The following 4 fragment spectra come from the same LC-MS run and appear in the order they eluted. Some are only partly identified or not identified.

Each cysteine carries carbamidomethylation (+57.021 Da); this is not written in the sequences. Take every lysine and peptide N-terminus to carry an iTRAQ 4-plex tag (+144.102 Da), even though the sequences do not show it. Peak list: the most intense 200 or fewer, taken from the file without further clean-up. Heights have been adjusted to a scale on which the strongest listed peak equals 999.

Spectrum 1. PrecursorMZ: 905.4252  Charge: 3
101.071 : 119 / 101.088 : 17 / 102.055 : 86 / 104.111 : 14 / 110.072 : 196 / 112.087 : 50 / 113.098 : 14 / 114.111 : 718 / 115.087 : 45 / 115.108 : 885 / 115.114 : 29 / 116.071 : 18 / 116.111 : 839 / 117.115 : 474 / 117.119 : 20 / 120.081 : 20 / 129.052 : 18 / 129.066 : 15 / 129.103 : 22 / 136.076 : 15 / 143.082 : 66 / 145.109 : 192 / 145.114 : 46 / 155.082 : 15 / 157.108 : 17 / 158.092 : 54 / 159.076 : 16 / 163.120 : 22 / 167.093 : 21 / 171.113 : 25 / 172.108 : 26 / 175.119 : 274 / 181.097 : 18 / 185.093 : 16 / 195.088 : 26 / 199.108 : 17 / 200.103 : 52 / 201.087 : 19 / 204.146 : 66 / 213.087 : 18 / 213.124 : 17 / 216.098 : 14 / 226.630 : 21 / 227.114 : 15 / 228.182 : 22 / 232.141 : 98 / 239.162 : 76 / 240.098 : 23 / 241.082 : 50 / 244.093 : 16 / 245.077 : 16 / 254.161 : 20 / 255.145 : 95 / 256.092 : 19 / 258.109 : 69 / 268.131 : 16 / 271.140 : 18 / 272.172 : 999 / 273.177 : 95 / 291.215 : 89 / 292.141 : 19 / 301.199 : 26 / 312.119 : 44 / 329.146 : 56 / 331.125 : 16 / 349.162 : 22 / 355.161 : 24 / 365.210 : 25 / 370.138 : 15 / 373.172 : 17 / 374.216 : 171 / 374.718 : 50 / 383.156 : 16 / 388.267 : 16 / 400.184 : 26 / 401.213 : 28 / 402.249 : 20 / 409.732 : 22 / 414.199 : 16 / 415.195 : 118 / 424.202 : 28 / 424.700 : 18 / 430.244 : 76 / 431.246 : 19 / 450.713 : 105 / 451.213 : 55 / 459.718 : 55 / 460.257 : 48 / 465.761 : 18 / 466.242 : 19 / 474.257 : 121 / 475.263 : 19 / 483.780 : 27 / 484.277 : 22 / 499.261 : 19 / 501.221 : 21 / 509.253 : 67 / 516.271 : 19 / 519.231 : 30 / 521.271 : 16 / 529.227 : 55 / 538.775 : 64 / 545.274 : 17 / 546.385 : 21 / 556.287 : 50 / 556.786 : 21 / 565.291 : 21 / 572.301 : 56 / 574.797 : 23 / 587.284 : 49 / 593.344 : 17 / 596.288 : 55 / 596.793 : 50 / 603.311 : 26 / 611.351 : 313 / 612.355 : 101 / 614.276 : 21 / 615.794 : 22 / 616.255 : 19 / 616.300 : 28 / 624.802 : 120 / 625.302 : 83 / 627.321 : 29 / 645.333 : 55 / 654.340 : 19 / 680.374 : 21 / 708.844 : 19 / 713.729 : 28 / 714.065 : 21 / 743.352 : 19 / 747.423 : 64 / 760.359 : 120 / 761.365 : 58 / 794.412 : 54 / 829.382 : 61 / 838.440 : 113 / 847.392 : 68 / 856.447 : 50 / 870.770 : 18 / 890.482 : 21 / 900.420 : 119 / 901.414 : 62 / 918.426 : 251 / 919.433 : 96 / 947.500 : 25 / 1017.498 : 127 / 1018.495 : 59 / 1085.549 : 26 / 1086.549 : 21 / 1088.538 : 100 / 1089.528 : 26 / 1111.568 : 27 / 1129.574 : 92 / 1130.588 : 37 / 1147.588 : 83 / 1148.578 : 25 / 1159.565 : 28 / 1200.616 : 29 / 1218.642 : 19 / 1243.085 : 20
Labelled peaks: 101.07 Q immonium, 102.06 E immonium, 110.07 H immonium, 112.09 R-17 immonium, 114.11 tag reporter, 115.09 int. AA-28, 115.11 tag reporter, 115.11 tag reporter, 116.11 tag reporter, 117.12 tag reporter, 117.12 tag reporter, 143.08 int. AA, 145.11 cleaved tag, 155.08 int. PG, 157.11 y1-18, 158.09 y1-17, 159.08 int. SA, 167.09 int. GH-28, 171.11 int. AV, 172.11 int. AQ-28, 175.12 y1, 181.10 int. PT-18, 195.09 int. GH, 199.11 int. PT, 200.10 int. AQ, 201.09 int. EA, 204.15 a1, 216.10 int. SQ, 232.14 b1, 240.10 int. QE-18, 244.09 int. QD, 254.16 y2-18, 255.15 y2-17, 258.11 int. QE, 271.14 int. AAQ, 272.17 y2, 273.18 y2 iso1, 292.14 int. PGH, 301.20 a2, 329.15 int. AQE, 331.13 int. SQD, 349.16 int. PGHG, 355.16 int. EAPG, 373.17 int. DSAV, 400.18 int. AAQE, 401.21 y3, 402.25 a3, 414.20 int. PTSQ, 430.24 b3, 431.25 b3 iso1, 499.26 b4-18, 529.23 int. PTSQD, 565.29 y11-98^2, 593.34 y5-18, 611.35 y5, 612.36 y5 iso1, 614.28 y11^2, 616.26 int. PTSQDS, 627.32 b5-18, 645.33 b5, 680.37 y6-98, 760.36 b6, 761.37 b6 iso1, 829.38 b7-18, 838.44 y8-98, 847.39 b7, 900.42 b8-18, 918.43 b8, 919.43 b8 iso1, 1017.50 b9, 1018.50 b9 iso1, 1088.54 b10, 1129.57 y11-98, 1159.57 b11, 1200.62 y12-98
Sequence: SPTSQDSAVAAQEAPGHGTS(+79.97)PLEPR
Chance of being right: 0.95
Formula: C107[13C]3H177N33[15N]O44P
Theoretical neutral mass: 2713.2467 Da

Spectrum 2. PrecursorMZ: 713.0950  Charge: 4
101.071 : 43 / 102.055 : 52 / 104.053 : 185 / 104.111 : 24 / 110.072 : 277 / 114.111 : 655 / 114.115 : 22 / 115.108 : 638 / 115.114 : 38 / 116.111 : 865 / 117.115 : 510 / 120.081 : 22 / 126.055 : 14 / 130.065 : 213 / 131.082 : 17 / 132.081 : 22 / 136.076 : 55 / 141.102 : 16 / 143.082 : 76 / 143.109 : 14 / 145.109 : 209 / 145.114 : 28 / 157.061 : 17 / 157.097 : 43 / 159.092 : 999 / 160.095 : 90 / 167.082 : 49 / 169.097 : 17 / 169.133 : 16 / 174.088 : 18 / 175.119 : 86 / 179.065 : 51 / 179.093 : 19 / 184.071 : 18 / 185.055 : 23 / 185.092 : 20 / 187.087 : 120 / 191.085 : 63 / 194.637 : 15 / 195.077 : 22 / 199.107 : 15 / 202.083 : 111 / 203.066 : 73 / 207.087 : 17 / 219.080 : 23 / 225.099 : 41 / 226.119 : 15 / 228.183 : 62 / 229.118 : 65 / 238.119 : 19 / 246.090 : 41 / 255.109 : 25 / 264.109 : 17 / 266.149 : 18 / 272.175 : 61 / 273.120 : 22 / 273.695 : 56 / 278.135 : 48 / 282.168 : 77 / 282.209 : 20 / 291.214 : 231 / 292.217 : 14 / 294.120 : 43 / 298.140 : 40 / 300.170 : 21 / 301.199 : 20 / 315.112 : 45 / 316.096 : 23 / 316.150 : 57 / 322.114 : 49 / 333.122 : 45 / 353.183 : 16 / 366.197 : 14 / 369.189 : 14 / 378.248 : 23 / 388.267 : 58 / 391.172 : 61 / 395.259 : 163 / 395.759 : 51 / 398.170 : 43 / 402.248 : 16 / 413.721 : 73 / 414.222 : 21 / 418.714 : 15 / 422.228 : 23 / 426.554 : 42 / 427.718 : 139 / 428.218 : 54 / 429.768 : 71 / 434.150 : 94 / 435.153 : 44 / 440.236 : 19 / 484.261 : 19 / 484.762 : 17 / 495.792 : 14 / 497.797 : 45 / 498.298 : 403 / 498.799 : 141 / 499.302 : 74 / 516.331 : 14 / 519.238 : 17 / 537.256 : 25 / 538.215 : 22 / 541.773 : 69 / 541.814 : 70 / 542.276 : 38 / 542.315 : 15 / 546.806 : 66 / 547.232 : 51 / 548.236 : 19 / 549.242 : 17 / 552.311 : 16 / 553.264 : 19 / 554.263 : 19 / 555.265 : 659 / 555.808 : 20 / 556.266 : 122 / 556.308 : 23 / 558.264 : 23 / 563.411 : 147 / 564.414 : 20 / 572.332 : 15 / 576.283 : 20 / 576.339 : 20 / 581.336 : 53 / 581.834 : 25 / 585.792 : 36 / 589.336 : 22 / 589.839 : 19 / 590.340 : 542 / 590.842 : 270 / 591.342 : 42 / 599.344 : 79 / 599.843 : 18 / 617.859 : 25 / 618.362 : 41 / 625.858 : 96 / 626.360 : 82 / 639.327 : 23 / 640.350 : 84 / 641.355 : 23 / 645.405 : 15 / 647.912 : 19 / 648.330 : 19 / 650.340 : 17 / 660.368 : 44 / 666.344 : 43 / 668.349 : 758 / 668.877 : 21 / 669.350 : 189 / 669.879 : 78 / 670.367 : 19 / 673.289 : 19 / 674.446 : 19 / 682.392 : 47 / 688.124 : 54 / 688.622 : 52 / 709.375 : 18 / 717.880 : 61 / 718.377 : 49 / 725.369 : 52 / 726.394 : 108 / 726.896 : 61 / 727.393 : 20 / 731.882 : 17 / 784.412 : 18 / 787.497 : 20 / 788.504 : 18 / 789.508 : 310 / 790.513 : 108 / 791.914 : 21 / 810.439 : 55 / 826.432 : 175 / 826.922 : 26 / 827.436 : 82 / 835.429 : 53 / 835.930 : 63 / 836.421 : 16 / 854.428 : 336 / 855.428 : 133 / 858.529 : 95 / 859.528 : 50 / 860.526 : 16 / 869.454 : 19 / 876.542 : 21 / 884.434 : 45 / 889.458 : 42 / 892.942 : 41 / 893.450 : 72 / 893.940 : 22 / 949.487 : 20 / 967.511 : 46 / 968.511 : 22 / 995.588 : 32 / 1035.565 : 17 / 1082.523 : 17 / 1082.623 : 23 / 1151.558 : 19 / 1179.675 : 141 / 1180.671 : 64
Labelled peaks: 102.06 E immonium, 104.05 M immonium, 110.07 H immonium, 114.11 tag reporter, 114.12 tag reporter, 115.11 tag reporter, 115.11 tag reporter, 116.11 tag reporter, 117.12 tag reporter, 141.10 int. AP-28, 145.11 cleaved tag, 157.10 int. PS-28, 159.09 W immonium, 160.10 W immonium iso1, 167.08 int. PS-18, 169.10 int. AP, 174.09 int. NS-28, 184.07 int. NS-18, 185.06 int. DS-18, 185.09 int. PS, 191.09 int. SM-28, 202.08 int. NS, 203.07 int. DS, 207.09 int. SH-18, 219.08 int. SM, 225.10 int. SH, 229.12 int. DL, 246.09 int. MN, 255.11 int. NSA-18, 272.18 int. LW-28, 273.12 int. NSA, 273.70 y2-17^2, 278.14 b4^2, 282.17 b1, 282.21 y2^2, 291.21 y1, 292.22 y1 iso1, 298.14 int. IDS-18, 300.17 int. LW, 315.11 int. SMN-18, 316.15 int. IDS, 333.12 int. SMN, 395.26 y4^2, 395.76 y4^2 iso1, 402.25 int. EK, 418.71 b6-18^2, 422.23 b3-18, 426.55 y8^3, 427.72 b6^2, 428.22 b6^2 iso1, 429.77 y5-98^2, 440.24 b3, 484.26 b7^2, 484.76 b7^2 iso1, 498.30 y6-98^2, 498.80 y6-98^2 iso1, 499.30 int. PEK, 537.26 b4-18, 541.77 b8^2, 541.81 y7-98^2, 542.28 b8^2 iso1, 542.32 y7-98^2 iso1, 555.27 b4, 556.27 b4 iso1, 563.41 y2, 564.41 y2 iso1, 576.28 b9-18^2, 590.34 y8-98^2, 590.84 y8-98^2 iso1, 591.34 y8-98^2 iso2, 625.86 y9-98^2, 626.36 y9-98^2 iso1, 639.33 y8^2, 640.35 a5, 641.36 a5 iso1, 650.34 b5-18, 668.35 b5, 669.35 b5 iso1, 674.45 y3-18, 726.39 y11-98^2, 726.90 y11-98^2 iso1, 727.39 y11-98^2 iso2, 789.51 y4, 790.51 y4 iso1, 791.91 y12-98^2, 826.43 a6, 827.44 a6 iso1, 835.43 y13-98^2, 835.93 y13-98^2 iso1, 836.42 b6-18, 854.43 b6, 855.43 b6 iso1, 858.53 y5-98, 859.53 y5-98 iso1, 860.53 y5-98 iso2, 892.94 y14-98^2, 893.45 y14-98^2 iso1, 967.51 b7, 968.51 b7 iso1, 995.59 y6-98, 1082.62 y7-98, 1151.56 b9-18, 1179.68 y8-98, 1180.67 y8-98 iso1
Sequence: HGTDLWIDSMNSAPSHS(+79.97)PEKK
Chance of being right: 0.99
Formula: C112[13C]9H190N32[15N]3O40PS
Theoretical neutral mass: 2848.3581 Da

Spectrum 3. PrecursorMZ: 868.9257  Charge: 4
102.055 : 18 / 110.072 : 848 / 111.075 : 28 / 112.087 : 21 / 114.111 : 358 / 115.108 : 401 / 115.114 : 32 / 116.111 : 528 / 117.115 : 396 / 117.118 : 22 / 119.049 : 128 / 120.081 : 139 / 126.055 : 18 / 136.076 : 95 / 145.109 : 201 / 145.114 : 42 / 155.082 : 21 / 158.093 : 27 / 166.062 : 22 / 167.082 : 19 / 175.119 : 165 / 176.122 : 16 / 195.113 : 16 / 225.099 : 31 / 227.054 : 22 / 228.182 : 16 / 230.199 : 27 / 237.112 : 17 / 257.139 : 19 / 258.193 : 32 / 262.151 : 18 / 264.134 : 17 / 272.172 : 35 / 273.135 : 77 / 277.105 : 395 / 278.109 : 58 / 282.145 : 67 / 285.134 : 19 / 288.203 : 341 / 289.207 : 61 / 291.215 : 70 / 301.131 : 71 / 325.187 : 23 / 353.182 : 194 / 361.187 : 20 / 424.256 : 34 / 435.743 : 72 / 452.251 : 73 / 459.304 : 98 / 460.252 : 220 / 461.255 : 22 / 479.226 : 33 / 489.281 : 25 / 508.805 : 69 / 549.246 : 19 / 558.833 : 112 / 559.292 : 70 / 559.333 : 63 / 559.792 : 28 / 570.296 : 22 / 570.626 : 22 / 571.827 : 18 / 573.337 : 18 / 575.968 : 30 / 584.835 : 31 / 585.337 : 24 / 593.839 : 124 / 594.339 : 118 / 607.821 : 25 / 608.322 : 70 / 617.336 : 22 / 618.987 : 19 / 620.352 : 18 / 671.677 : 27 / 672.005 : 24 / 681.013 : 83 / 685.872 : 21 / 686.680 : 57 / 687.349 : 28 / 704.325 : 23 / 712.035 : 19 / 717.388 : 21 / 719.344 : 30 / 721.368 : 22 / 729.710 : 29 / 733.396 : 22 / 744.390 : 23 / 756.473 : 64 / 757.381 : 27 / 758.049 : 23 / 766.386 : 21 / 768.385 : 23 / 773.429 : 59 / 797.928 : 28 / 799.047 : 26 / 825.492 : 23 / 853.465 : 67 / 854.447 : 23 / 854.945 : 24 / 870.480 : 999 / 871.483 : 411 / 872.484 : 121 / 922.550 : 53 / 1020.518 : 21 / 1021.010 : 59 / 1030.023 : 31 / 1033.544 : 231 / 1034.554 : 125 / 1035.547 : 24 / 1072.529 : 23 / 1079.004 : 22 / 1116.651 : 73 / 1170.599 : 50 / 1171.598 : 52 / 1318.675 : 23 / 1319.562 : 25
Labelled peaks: 110.07 H immonium, 111.08 H immonium iso1, 112.09 R-17 immonium, 114.11 tag reporter, 115.11 tag reporter, 115.11 tag reporter, 116.11 tag reporter, 117.12 tag reporter, 117.12 tag reporter, 120.08 F immonium, 136.08 Y immonium, 145.11 cleaved tag, 155.08 int. PG, 158.09 y1-17, 175.12 y1, 176.12 y1 iso1, 225.10 int. SH, 230.20 a1, 257.14 int. FH-28, 258.19 b1, 262.15 y2, 273.14 int. HY-28, 285.13 int. FH, 301.13 int. HY, 435.74 y8^2, 460.25 b3, 461.26 b3 iso1, 489.28 y4, 508.81 b7^2, 573.34 b4, 593.84 b9-98^2, 594.34 b9-98^2 iso1, 617.34 y5, 719.34 b17^3, 773.43 y7, 853.47 y8-17, 1033.54 y9, 1034.55 y9 iso1, 1170.60 y10, 1171.60 b19-98^2
Sequence: ISDLGNKTS(+79.97)PMSHSFANFHYPGVQNLSR
Chance of being right: 0.80
Close rivals: ISDLGNKT(+79.97)SPMSHSFANFHYPGVQNLSR - 0.10

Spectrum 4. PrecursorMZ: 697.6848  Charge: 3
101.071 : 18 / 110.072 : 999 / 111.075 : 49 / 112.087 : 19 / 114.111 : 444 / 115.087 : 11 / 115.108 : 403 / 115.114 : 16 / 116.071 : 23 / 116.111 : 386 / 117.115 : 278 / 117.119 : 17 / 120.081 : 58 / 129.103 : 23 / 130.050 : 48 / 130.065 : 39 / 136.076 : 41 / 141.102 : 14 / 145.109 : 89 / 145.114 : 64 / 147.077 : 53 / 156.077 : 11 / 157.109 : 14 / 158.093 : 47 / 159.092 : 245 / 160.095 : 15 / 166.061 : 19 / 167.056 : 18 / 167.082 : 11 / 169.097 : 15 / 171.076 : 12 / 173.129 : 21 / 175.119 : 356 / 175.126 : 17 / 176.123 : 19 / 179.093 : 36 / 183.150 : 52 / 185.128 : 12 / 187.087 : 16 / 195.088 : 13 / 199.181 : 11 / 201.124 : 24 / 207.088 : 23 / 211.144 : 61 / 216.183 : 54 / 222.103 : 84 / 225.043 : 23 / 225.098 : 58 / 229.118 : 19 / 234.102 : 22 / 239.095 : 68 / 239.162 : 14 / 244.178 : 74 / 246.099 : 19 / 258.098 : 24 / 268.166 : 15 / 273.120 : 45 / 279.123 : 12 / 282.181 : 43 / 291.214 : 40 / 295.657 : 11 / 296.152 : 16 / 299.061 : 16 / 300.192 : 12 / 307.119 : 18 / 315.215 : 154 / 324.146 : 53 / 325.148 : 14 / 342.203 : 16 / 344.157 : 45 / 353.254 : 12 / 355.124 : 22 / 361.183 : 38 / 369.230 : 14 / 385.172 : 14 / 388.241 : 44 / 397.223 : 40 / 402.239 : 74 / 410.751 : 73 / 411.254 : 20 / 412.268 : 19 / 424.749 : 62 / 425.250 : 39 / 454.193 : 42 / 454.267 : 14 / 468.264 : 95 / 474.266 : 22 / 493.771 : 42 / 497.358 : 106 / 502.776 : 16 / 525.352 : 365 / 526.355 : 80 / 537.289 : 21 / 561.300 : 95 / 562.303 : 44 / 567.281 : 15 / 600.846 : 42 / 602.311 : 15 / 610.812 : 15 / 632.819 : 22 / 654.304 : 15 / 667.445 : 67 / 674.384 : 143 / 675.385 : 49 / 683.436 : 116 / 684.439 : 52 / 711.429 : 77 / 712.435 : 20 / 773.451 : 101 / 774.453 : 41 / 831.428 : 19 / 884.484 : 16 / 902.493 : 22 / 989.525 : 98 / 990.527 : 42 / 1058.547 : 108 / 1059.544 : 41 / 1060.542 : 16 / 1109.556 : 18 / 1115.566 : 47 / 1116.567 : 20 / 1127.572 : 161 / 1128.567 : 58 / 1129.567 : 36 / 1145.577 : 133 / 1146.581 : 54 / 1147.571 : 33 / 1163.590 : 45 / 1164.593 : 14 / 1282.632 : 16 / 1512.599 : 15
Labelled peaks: 110.07 H immonium, 111.08 H immonium iso1, 112.09 R-17 immonium, 114.11 tag reporter, 115.11 tag reporter, 115.11 tag reporter, 116.11 tag reporter, 117.12 tag reporter, 117.12 tag reporter, 141.10 int. AP-28, 145.11 cleaved tag, 157.11 y1-18, 158.09 y1-17, 159.09 W immonium, 160.10 W immonium iso1, 169.10 int. AP, 173.13 int. LS-28, 175.12 y1, 176.12 y1 iso1, 183.15 int. PL-28, 185.13 int. LA, 201.12 int. LS, 207.09 int. HS-18, 211.14 int. PL, 216.18 a1, 225.10 int. HS, 229.12 int. EV, 244.18 b1, 273.12 y2-17, 282.18 int. APL, 296.15 int. WH-28, 300.19 int. VLS, 315.22 b2, 324.15 int. WH, 325.15 int. WH iso1, 342.20 int. EVL, 344.16 y3-17, 361.18 y3, 397.22 int. PLW, 412.27 b3, 424.75 b6^2, 425.25 b6^2 iso1, 468.26 b7^2, 474.27 y4, 497.36 a4, 502.78 b8-98^2, 525.35 b4, 526.36 b4 iso1, 561.30 y5, 562.30 y5 iso1, 610.81 b10-98^2, 674.38 y6, 675.39 y6 iso1, 683.44 a5, 684.44 a5 iso1, 711.43 b5, 712.44 b5 iso1, 773.45 y7, 774.45 y7 iso1, 884.48 y8-18, 902.49 y8, 989.53 y9, 990.53 y9 iso1, 1058.55 y10-98, 1059.54 y10-98 iso1, 1060.54 y10-98 iso2, 1145.58 y11-98, 1146.58 y11-98 iso1, 1282.63 y12-98
Sequence: VAPLWHSS(+79.97)SEVLSLADR
Chance of being right: 0.95
Formula: C87[13C]3H144N24[15N]O30P
Theoretical neutral mass: 2090.0320 Da

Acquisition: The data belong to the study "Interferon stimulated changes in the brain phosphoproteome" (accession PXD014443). Sample origin: Mus musculus. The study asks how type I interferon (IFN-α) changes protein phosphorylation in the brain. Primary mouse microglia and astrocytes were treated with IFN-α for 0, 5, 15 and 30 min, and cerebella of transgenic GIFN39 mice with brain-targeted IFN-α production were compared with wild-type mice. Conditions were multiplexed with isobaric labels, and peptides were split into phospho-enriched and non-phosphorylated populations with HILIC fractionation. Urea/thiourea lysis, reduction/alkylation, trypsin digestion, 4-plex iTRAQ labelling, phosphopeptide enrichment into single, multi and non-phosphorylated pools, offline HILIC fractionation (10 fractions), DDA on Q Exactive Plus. Conditions of this sample: material: primary astrocytes; extract: singly phosphorylated peptides; fraction: 2. Digestion: trypsin.